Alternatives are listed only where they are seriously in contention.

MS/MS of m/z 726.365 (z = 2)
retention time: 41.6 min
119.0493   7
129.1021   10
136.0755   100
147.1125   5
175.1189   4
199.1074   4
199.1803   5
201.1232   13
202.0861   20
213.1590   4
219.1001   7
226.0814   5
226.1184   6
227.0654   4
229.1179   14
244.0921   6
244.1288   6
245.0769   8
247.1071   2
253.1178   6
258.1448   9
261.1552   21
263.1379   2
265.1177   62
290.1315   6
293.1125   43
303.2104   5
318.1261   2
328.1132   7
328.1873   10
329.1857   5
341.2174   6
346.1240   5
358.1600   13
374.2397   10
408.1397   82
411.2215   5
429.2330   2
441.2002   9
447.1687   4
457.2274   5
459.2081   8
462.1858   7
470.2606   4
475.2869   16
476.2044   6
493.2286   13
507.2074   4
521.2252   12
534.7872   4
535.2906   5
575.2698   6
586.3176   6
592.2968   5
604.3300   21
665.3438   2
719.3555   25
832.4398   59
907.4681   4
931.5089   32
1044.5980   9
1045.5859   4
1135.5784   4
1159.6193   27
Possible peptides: {"YEDLVLN(deam)ETLNK": "99%"}
Chemical formula: C64H102N14O24
Intensity explained: 78%
Taxon: Homo sapiens
Observed mass: 1450.715 Da
Matched peaks: [(136.0755, "immonium Y"), (408.1397, "b3"), (265.1177, "a2"), (832.4398, "y7"), (293.1125, "b2"), (931.5089, "y8"), (1159.6193, "y10"), (719.3555, "y6"), (261.1552, "y2"), (604.3300, "y5"), (475.2869, "y4"), (229.1179, "internal-DL"), (358.1600, "internal-EDL"), (493.2286, "a4"), (201.1232, "internal-DL-CO"), (521.2252, "b4"), (374.2397, "y3"), (129.1021, "y1-H2O"), (328.1873, "internal-DLV"), (1044.5980, "y9"), (459.2081, "internal-LN(deam)ET"), (245.0769, "internal-ED"), (328.1132, "internal-N(deam)ET-H2O"), (244.1288, "y2-NH3"), (586.3176, "y5-H2O"), (346.1240, "internal-N(deam)ET"), (147.1125, "y1"), (457.2274, "internal-EDLV"), (213.1590, "internal-LV"), (227.0654, "internal-ED-H2O")]

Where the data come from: Sample: Homo sapiens. The peptides result from digestion with trypsin. These are HCD spectra.